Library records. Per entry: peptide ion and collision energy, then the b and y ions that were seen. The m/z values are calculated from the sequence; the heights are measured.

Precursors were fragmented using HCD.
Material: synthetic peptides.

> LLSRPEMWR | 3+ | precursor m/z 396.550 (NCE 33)
175.12[71] [y1] 227.18[4] [b2] 314.21[16] [b3] 359.67[17] [y5(2+)] 481.24[100] [y7(2+)] 492.24[21] [y3] 537.78[90] [y8(2+)] 621.28[14] [y4] 718.33[83] [y5]

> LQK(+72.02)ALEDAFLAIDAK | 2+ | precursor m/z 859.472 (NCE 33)
147.11[30] [y1] 218.15[49] [y2] 242.15[89] [b2] 333.18[46] [y3] 442.27[100] [b3] 446.26[47] [y4] 513.30[24] [b4] 517.30[55] [y5] 630.38[28] [y6] 777.45[17] [y7]
848.49[26] [y8] 963.51[30] [y9] 1088.56[6] [b9] 1092.56[58] [y10] 1205.64[79] [y11] 1276.68[78] [y12] 1476.79[36] [y13]

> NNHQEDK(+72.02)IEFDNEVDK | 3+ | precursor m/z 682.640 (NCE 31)
147.11[37] [y1] 229.09[3] [b2] 262.14[40] [y2] 361.21[16] [y3] 366.15[19] [b3] 369.64[4] [b6(2+)] 433.70[3] [y7(2+)] 469.70[18] [b7(2+)] 490.25[19] [y4] 494.21[21] [b4]
526.24[11] [b8(2+)] 604.29[47] [y5] 623.25[18] [b5] 654.82[1] [y10(2+)] 664.30[18] [b10(2+)] 712.33[6] [y11(2+)] 719.32[52] [y6] 738.28[57] [b6] 843.36[2] [b13(2+)] 866.39[91] [y7]
938.40[81] [b7] 950.40[5] [b15(2+)] 995.43[100] [y8] 1051.48[14] [b8] 1108.52[12] [y9] 1180.52[1] [b9]

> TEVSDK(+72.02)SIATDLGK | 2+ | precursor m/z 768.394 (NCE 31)
147.11[33] [y1] 204.13[7] [y2] 231.10[100] [b2] 317.22[23] [y3] 330.17[9] [b3] 432.25[17] [y4] 533.29[22] [y5] 560.30[1] [y10(2+)] 604.33[29] [y6] 717.41[18] [y7]
717.87[4] [y13(2+)] 732.34[3] [b6] 804.45[22] [y8] 1104.54[5] [b10] 1119.59[10] [y10] 1206.62[36] [y11] 1305.69[2] [y12]

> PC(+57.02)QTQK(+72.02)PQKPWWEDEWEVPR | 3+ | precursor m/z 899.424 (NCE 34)
175.12[67] [y1] 272.17[78] [y2] 371.24[20] [y3] 584.79[100] [b9(2+)] 828.89[11] [y12(2+)] 930.43[23] [y7] 941.45[20] [y14(2+)] 1040.48[11] [b8] 1059.47[35] [y8] 1105.54[11] [y16(2+)]
1245.55[31] [y9] 1431.63[13] [y10] 1528.69[70] [y11] 1881.89[14] [y14]

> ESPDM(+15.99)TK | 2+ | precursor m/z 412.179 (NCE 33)
147.11[21] [y1] 217.08[100] [b2] 314.13[12] [b3] 347.66[13] [y6(2+)] 395.20[18] [y3]

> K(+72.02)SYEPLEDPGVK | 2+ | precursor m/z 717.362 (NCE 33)
147.11[4] [y1] 246.18[2] [y2] 288.16[20] [b2] 303.20[3] [y3] 400.26[100] [y4] 427.73[3] [y8(2+)] 451.22[27] [b3] 515.28[6] [y5] 580.26[8] [b4] 644.33[5] [y6]
757.41[3] [y7] 854.46[58] [y8] 983.50[9] [y9] 1034.47[1] [b8] 1146.57[17] [y10] 1188.54[1] [b10] 1233.60[11] [y11]

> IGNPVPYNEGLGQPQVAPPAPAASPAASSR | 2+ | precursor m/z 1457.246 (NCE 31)
171.11[2] [b2] 175.12[3] [y1] 262.15[5] [y2] 285.16[7] [b3] 349.18[4] [y3] 382.21[5] [b4] 420.22[1] [y4] 481.28[16] [b5] 491.26[1] [y5] 578.33[1] [b6]
588.31[24] [y6] 675.34[8] [y7] 741.39[4] [b7] 746.38[6] [y8] 817.42[1] [y9] 855.44[2] [b8] 914.47[30] [y10] 984.48[2] [b9] 985.51[5] [y11] 1082.56[6] [y12]
1154.58[5] [b11] 1179.61[100] [y13] 1217.11[8] [y25(2+)] 1250.65[24] [y14] 1266.65[1] [y26(2+)] 1315.17[4] [y27(2+)] 1339.66[12] [b13] 1349.72[3] [y15] 1436.72[1] [b14] 1574.83[28] [y17]
1663.84[1] [b16] 1702.89[1] [y18] 1734.88[4] [b17] 1759.91[3] [y19] 1872.99[2] [y20] 1930.01[1] [y21]